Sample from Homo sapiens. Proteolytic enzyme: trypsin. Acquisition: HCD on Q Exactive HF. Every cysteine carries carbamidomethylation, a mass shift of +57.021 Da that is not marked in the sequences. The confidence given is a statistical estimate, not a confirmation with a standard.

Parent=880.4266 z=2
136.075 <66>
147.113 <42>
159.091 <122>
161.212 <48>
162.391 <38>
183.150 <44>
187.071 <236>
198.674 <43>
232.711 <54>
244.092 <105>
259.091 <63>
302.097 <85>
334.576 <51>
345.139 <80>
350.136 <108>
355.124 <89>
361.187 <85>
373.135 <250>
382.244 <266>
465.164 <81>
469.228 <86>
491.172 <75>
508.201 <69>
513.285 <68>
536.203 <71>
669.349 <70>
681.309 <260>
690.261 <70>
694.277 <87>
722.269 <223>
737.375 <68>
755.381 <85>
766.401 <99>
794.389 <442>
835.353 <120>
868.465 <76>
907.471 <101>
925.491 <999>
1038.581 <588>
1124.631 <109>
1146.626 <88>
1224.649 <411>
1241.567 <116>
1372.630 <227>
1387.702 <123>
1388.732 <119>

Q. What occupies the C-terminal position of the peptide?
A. Leucine or isoleucine [L/I].

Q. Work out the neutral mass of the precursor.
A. 1758.839 Da; that is (m/z − 1.00728) times 2.

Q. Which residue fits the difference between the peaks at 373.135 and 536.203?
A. Difference 163.068, in line with tyrosine (Y) (residue mass 163.063).

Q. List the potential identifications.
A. ADGEYWLGLQNMHLL
Conf.: confident
Not ruled out: none

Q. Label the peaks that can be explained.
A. 382.244 -> y3 | 513.285 -> y4 | 755.381 -> y6 | 868.465 -> y7 | 925.491 -> y8 | 1038.581 -> y9 | 1224.649 -> y10 | 1387.702 -> y11 | 187.071 -> b2 | 244.092 -> b3 | 373.135 -> b4 | 536.203 -> b5 | 722.269 -> b6 | 835.353 -> b7 | 355.124 -> b4-H2O | 345.139 -> a4 | 508.201 -> a5 | 694.277 -> a6 | 302.097 -> int(DGE) | 350.136 -> int(GEY) | 465.164 -> int(DGEY) | 136.075 -> imm. Y | 159.091 -> imm. W